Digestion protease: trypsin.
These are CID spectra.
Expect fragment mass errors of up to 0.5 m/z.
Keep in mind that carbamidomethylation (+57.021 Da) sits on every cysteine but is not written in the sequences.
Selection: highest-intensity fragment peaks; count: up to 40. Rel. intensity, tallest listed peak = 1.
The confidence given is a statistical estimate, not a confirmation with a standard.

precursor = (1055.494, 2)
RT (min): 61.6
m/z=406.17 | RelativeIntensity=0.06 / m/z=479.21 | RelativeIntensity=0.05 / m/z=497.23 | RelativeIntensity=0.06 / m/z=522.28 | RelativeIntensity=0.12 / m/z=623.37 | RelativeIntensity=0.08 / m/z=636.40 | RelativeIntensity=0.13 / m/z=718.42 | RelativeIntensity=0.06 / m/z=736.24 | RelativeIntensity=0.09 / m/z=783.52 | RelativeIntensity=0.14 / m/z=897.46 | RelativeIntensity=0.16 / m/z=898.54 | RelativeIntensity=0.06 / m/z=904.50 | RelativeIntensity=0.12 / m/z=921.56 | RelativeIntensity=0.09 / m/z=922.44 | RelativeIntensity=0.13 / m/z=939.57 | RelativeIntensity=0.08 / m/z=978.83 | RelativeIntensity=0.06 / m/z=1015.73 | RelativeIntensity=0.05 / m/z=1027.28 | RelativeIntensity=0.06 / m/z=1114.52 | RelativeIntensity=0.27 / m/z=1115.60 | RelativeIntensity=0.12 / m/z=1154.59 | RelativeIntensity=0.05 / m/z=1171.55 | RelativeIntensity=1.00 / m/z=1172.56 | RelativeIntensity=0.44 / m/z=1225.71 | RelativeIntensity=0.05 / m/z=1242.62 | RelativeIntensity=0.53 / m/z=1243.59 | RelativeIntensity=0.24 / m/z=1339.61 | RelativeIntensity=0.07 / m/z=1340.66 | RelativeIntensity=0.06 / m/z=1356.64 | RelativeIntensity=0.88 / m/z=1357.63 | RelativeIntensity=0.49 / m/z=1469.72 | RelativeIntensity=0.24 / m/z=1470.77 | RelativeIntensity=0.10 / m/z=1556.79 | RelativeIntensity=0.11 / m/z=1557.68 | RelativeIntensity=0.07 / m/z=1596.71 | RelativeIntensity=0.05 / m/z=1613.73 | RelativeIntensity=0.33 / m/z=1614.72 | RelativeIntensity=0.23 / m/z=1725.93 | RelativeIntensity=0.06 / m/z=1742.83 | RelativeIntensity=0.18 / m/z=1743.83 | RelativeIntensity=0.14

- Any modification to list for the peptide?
  Modifications to report: none.

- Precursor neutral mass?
  2108.973 Da, which is the difference m/z − 1.00728 multiplied by 2.

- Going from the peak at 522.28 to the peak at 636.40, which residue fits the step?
  Peak-to-peak difference 114.12; matches asparagine (N), residue mass 114.04.

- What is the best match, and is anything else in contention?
  GPGGVEGSINAGGCNFNSFLR
Posterior probability: 0.99

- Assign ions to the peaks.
  522.28: y4; 636.40: y5; 783.52: y6; 897.46: y7; 1114.52: y9; 1171.55: y10; 1242.62: y11; 1356.64: y12; 1469.72: y13; 1556.79: y14; 1613.73: y15; 1742.83: y16; 978.83: y19²⁺; 1027.28: y20²⁺; 497.23: b6; 939.57: b11; 1154.59: y10-NH3; 1225.71: y11-NH3; 1339.61: y12-NH3; 1596.71: y15-NH3; 1725.93: y16-NH3; 479.21: b6-H2O; 623.37: b8-H2O; 922.44: b11-NH3; 921.56: y17²⁺ or b11-H2O; 898.54: y7+i; 1115.60: y9+i; 1172.56: y10+i; 1243.59: y11+i; 1340.66: y12-NH3+i; 1357.63: y12+i; 1470.77: y13+i; 1557.68: y14+i; 1614.72: y15+i; 1743.83: y16+i

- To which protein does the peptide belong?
  Phospholipid phosphatase-related protein type 3 (Plppr3, Q7TPB0, Mus musculus), residues 106 to 126; number of other genes with the same peptide: 2.

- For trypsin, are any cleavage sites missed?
  Zero missed sites.

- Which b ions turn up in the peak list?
  b6 and b11.